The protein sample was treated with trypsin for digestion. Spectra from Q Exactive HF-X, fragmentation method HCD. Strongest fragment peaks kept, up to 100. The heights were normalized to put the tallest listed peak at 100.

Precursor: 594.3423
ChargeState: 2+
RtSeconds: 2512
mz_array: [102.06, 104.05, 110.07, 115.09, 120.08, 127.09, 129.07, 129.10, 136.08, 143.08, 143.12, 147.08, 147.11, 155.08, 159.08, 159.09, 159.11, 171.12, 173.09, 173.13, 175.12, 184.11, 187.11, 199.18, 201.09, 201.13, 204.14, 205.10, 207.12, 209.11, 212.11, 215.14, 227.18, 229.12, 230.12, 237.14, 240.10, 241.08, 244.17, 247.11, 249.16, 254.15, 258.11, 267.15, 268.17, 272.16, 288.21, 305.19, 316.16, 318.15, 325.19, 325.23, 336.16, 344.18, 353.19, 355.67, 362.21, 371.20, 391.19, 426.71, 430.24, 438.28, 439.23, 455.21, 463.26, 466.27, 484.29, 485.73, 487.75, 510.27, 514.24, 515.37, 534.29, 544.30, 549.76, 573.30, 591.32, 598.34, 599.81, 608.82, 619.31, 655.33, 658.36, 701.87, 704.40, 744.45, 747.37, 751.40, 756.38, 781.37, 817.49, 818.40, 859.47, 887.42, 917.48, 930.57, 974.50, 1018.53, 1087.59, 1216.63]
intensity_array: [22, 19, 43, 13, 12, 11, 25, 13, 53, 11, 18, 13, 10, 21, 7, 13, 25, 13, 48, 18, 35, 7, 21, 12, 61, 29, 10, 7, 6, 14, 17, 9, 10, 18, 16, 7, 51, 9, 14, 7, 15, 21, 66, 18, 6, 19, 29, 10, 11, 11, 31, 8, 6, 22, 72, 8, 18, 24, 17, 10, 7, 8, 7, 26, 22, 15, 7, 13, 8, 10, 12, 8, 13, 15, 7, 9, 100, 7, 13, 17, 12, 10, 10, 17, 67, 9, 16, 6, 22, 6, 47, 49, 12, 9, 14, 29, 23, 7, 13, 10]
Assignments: 147.11 [y1 +K], 204.14 [y2 +G], 305.19 [y3 +T], 362.21 [y4 +G], 463.26 [y5 +T], 534.29 [y6 +A], 591.32 [y7 +G], 704.40 [y8 +L], 817.49 [y9 +L], 930.57 [y10 +I], 258.11 [b2 +EQ], 371.20 [b3 +I], 484.29 [b4 +L], 129.10 [y1-H2O], 187.11 [y2-NH3], 573.30 [y7-H2O], 240.10 [b2-H2O], 241.08 [b2-NH3], 353.19 [b3-H2O], 466.27 [b4-H2O], 102.06 [a1], 230.12 [a2]
Assignment: EQILLGATGTGK
Conf.: confident
Mods: none
Elemental formula: C51H90N14O18
Precursor mass error: +12.0 ppm
Share of listed intensity explained: 34%
Bond coverage: 10 of 11
Measured neutral mass: 1186.670 Da
Stretches of unproven order: E1-Q2